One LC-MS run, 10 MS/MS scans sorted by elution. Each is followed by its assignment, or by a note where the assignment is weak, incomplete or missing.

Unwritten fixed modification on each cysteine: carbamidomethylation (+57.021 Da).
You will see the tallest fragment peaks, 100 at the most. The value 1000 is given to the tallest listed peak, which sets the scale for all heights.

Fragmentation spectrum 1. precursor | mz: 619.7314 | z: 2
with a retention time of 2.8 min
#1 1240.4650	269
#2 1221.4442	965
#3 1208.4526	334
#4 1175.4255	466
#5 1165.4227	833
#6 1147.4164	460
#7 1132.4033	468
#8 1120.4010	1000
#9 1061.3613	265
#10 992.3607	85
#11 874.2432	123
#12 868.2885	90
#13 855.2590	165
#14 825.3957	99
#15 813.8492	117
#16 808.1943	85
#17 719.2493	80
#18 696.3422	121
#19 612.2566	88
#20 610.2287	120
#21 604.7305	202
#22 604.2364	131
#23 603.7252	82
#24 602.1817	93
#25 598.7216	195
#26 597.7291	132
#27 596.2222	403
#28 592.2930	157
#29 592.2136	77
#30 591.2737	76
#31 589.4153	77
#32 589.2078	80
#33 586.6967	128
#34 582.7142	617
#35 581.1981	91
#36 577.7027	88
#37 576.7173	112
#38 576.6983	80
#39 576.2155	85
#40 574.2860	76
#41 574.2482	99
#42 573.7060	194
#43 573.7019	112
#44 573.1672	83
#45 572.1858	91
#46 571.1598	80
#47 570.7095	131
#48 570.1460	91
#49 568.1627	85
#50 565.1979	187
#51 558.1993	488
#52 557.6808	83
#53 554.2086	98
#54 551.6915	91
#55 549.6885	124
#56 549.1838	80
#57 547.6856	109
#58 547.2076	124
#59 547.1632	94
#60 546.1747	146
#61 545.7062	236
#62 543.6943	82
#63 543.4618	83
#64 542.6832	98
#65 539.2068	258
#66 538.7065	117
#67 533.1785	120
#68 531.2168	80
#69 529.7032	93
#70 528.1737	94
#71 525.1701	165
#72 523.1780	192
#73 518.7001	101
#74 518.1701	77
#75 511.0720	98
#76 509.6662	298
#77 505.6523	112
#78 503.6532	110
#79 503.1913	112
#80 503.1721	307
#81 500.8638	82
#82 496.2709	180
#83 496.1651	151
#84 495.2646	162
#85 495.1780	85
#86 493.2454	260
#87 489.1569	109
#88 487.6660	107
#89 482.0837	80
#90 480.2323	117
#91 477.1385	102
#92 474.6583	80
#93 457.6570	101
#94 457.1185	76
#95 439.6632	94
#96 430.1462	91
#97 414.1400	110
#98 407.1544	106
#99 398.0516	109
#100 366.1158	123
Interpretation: unknown

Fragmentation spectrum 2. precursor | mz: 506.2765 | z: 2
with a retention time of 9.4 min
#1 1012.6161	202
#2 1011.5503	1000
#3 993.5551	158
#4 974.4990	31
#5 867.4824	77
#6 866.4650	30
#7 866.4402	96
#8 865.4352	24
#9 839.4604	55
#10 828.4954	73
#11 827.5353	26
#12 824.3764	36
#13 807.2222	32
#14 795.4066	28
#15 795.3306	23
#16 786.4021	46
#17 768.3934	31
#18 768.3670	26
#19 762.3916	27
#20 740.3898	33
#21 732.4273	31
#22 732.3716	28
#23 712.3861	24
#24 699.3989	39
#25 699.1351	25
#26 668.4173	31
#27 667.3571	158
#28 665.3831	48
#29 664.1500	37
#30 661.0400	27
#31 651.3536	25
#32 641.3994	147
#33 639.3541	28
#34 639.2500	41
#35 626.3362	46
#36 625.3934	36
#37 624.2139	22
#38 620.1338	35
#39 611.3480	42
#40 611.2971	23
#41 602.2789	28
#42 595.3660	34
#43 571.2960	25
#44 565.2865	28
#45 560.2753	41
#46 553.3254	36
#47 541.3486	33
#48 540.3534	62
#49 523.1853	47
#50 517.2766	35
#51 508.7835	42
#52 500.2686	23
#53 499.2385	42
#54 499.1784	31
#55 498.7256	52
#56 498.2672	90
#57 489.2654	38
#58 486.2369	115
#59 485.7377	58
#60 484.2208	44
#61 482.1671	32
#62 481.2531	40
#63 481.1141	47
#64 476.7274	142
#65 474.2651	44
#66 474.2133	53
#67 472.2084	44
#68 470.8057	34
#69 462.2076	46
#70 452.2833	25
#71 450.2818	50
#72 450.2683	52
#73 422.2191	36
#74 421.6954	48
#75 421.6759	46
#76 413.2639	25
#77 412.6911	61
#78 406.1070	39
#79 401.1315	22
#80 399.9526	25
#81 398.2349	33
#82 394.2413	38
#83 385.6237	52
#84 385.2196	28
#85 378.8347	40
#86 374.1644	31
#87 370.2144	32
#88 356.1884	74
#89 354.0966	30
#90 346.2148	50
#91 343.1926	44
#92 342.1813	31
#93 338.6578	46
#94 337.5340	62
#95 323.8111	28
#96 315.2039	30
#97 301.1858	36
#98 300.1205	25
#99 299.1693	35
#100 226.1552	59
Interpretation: unassigned

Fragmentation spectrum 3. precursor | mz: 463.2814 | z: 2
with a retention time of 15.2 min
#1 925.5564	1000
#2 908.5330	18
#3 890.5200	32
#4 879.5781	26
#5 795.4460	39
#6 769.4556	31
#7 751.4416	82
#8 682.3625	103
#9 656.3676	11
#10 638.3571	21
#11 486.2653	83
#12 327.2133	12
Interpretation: LLGRPVDR, probability 90%
Fragment ions: 327.2133 -> internal LGR; 486.2653 -> y4; 682.3625 -> y6-17; 751.4416 -> b7; 795.4460 -> y7-17; 925.5564 -> precursor

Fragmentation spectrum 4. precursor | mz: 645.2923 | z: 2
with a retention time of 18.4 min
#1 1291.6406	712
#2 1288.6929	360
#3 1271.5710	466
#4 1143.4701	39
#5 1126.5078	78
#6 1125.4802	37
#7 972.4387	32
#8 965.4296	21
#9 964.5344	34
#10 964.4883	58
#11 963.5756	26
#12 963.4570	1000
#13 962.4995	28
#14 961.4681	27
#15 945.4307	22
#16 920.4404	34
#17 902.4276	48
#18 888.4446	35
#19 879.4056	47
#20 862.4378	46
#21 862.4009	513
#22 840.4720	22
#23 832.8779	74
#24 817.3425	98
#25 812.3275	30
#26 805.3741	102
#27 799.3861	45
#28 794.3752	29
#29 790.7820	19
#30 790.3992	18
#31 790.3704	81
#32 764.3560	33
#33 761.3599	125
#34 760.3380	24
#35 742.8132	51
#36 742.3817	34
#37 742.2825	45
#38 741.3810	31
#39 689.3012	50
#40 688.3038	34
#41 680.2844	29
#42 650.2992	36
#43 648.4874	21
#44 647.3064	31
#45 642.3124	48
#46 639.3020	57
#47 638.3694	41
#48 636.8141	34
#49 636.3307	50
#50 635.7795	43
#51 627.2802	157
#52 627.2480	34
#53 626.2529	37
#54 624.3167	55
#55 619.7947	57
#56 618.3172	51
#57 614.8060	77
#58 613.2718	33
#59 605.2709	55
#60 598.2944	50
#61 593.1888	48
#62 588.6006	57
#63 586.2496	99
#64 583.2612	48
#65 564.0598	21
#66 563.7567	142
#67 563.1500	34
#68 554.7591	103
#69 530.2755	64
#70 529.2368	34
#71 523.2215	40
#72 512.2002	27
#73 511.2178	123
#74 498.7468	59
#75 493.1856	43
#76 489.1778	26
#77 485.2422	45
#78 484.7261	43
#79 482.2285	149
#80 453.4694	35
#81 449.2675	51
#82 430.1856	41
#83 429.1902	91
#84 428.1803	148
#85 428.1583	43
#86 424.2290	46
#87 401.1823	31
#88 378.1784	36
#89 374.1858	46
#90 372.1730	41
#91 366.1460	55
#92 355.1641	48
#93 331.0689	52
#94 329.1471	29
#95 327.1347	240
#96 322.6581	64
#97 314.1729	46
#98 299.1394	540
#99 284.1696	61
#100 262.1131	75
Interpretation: none found

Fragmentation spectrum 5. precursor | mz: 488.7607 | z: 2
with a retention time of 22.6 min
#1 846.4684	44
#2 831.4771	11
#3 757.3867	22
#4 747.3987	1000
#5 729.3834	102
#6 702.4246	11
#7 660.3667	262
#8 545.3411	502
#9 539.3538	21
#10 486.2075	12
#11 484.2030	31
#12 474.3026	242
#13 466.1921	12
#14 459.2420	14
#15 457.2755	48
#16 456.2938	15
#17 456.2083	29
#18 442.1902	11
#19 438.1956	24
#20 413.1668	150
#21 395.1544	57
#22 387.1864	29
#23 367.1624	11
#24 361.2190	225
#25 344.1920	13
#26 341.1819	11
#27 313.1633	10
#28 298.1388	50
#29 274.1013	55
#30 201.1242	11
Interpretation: EVSDALSVR with an M+1 precursor, probability 90%
Fragment ions: 201.1242 -> a2; 274.1013 -> internal SDA; 298.1388 -> b3-18; 344.1920 -> y3-17; 361.2190 -> y3; 387.1864 -> internal SDAL; 413.1668 -> b4-18; 456.2938 -> y4-18; 457.2755 -> y4-17; 474.3026 -> y4; 484.2030 -> b5-18; 545.3411 -> y5; 660.3667 -> y6; 729.3834 -> y7-18; 747.3987 -> y7; 846.4684 -> y8

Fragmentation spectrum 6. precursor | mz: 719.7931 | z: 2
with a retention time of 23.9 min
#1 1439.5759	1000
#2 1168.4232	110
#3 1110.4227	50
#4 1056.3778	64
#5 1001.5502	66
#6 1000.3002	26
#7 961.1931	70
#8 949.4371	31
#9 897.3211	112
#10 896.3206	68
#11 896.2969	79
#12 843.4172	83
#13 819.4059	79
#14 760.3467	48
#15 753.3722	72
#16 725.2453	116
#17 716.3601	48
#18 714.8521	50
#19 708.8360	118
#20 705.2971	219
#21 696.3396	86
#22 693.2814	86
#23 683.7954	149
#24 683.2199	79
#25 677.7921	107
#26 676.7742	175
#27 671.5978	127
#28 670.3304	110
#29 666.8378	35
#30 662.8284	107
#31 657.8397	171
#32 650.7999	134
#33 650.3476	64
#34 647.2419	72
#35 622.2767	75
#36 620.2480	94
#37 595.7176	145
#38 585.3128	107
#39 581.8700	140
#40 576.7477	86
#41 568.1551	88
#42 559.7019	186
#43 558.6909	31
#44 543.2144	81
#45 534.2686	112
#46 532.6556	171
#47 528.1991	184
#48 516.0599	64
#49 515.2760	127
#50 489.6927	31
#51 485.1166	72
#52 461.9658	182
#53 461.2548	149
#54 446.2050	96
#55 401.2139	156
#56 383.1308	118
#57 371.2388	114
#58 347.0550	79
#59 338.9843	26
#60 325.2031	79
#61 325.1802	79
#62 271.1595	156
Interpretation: no confident match

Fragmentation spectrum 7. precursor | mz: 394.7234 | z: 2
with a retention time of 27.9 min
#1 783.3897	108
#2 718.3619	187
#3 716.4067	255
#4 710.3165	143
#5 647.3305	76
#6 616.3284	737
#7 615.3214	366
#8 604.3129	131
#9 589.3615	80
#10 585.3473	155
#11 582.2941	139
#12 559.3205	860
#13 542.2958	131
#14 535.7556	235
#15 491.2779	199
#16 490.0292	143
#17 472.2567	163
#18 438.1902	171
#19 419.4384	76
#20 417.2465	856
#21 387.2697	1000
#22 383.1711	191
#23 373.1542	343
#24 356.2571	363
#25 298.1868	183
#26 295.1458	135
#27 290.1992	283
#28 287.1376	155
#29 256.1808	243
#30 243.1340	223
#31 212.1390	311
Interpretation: no reliable match

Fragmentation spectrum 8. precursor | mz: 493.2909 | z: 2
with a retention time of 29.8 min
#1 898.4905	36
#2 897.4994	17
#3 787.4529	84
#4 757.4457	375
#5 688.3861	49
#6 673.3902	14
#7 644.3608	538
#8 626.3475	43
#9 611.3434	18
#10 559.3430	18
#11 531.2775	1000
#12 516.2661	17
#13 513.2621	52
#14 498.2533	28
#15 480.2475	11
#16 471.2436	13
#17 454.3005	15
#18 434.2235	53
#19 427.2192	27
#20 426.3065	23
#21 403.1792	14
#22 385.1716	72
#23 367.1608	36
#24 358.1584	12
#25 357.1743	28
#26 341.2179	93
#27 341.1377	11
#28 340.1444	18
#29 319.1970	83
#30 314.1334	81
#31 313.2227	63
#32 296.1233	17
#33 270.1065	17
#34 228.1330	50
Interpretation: unknown
A peptide near this m/z would explain some peaks: GGIIIPDTAK, charge 2, m/z 492.79; its peaks: 228.1330 -> b3; 319.1970 -> y3; 341.2179 -> b4; 434.2235 -> y4; 454.3005 -> b5; 531.2775 -> y5; 644.3608 -> y6; 757.4457 -> y7

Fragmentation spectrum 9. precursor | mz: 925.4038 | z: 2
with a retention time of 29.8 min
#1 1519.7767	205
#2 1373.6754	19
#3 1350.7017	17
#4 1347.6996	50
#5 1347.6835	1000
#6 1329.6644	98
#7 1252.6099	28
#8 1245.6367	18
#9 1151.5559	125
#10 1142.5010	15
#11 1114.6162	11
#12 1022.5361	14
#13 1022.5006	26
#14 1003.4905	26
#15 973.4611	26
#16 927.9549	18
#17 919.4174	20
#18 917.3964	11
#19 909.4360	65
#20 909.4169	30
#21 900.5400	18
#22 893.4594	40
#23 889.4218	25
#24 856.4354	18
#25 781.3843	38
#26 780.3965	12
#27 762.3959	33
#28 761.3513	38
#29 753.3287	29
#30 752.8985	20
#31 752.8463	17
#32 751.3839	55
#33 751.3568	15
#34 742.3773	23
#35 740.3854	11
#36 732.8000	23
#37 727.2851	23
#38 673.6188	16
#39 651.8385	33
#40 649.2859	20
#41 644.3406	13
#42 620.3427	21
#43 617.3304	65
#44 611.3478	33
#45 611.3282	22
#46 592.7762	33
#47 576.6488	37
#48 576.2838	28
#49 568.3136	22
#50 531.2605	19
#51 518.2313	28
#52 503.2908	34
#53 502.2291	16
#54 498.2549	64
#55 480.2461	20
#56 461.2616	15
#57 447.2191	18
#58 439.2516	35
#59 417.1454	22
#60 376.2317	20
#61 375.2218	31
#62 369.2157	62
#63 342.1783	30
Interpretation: unassigned

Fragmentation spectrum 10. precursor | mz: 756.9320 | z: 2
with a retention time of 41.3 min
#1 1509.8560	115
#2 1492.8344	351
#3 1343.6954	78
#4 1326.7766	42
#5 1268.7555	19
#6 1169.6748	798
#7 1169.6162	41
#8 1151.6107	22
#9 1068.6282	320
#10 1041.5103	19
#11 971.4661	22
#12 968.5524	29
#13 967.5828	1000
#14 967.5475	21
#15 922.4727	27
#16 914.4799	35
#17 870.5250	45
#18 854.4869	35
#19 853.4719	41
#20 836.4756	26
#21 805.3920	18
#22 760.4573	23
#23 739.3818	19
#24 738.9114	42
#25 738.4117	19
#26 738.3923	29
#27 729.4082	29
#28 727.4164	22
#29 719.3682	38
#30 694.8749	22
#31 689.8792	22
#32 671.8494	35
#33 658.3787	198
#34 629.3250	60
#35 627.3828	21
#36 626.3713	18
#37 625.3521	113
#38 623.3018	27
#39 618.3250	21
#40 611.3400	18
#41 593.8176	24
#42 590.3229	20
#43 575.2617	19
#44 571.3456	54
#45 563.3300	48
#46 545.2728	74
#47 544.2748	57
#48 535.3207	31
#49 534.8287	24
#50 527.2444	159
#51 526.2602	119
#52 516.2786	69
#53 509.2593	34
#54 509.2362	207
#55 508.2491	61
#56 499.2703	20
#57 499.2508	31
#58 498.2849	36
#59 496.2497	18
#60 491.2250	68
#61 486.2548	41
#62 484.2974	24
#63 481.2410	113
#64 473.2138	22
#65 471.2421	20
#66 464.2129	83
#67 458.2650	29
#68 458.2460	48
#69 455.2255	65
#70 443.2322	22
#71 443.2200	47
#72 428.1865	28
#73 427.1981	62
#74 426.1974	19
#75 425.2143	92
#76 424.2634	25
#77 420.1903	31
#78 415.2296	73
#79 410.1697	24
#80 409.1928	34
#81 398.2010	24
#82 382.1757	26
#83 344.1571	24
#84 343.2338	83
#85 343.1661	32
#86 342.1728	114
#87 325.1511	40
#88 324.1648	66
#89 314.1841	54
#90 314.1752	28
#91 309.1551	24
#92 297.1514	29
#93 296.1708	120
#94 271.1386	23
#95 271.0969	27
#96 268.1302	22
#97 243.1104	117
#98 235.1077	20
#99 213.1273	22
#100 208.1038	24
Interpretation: none found
A peptide near this m/z would explain some peaks: ANGVTTPLVSIDPVK, charge 2, m/z 755.93; its peaks: 243.1104 -> b3; 343.2338 -> y3; 544.2748 -> b6; 571.3456 -> y5; 658.3787 -> y6; 853.4719 -> b9; 870.5250 -> y8; 967.5828 -> y9; 1068.6282 -> y10; 1169.6748 -> y11

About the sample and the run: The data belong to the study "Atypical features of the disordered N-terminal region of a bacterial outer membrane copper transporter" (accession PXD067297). Species of origin: Caulobacter vibrioides NA1000. Sample conditions: strain: NA1000; medium: PYE. Protease for the digest: trypsin. Mass spectrometer: timsTOF Pro.